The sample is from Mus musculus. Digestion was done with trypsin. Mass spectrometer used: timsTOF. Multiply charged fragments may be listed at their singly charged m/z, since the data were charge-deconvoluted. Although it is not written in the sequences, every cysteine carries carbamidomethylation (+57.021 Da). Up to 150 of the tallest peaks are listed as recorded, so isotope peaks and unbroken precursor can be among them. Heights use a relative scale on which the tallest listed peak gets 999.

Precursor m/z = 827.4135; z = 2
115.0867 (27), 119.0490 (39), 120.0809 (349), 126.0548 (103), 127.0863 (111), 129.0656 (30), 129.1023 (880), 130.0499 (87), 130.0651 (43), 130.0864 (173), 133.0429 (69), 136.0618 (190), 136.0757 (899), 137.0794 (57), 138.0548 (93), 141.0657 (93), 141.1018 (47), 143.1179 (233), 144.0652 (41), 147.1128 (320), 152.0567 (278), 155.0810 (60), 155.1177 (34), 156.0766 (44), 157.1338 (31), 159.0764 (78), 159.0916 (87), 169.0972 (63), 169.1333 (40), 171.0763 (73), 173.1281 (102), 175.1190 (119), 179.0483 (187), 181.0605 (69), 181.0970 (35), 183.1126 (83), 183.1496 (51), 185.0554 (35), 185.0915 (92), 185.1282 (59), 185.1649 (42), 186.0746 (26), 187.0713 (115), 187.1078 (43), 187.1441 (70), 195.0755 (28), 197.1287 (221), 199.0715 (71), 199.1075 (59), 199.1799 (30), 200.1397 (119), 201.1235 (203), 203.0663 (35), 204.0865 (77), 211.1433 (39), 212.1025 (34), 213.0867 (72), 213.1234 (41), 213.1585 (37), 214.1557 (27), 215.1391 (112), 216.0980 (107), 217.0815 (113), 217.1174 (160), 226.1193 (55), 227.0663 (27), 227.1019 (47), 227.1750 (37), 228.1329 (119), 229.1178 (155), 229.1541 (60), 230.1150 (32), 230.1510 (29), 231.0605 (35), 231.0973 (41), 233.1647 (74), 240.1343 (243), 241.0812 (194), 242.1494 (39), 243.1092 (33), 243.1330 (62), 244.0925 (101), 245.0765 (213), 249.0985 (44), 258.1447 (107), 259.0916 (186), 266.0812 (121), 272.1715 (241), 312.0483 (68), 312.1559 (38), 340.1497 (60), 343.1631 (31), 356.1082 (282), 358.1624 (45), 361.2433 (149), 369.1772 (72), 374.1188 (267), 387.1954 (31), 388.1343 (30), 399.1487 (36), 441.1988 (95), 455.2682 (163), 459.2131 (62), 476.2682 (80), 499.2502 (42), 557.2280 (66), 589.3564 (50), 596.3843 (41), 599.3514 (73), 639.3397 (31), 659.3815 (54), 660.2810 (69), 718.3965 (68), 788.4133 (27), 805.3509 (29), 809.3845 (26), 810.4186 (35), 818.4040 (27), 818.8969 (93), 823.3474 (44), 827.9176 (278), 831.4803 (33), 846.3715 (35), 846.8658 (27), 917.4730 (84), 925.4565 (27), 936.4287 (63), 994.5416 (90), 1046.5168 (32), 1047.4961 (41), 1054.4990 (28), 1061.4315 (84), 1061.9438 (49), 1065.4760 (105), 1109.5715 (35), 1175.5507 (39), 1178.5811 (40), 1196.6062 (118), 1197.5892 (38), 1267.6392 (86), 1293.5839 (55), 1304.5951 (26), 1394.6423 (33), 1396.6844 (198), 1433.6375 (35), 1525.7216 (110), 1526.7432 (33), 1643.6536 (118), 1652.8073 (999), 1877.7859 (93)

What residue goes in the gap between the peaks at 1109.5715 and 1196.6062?
Difference 87.0347, in line with serine (S) (residue mass 87.0320).

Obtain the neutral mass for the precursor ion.
(m/z − 1.00728) × 2 = 1652.812 Da.

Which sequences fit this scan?
KEEASDYLELDTIK
Reliability: 0.99

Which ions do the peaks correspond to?
136.0757 -> imm Y, 129.1023 -> y1-H2O, 147.1128 -> y1, 240.1343 -> b2-H2O, 1396.6844 -> y12, 130.0864 -> y1-NH3, 361.2433 -> y3, 1196.6062 -> y10, 1525.7216 -> y13, 258.1447 -> b2, 1065.4760 -> b9, 441.1988 -> b4-NH3, 818.8969 -> parent-NH3^2, 994.5416 -> y8, 1267.6392 -> y11, 476.2682 -> y4, 369.1772 -> b3-H2O, 660.2810 -> b6, 718.3965 -> y6, 936.4287 -> b8, 340.1497 -> internal ELD-H2O, 137.0794 -> imm Y 13C, 1293.5839 -> b11, 589.3564 -> y5, 358.1624 -> internal ELD, 823.3474 -> b7, 1178.5811 -> y10-H2O, 1109.5715 -> y9, 1394.6423 -> b12, 831.4803 -> y7, 230.1510 -> a2, 818.4040 -> parent-H2O^2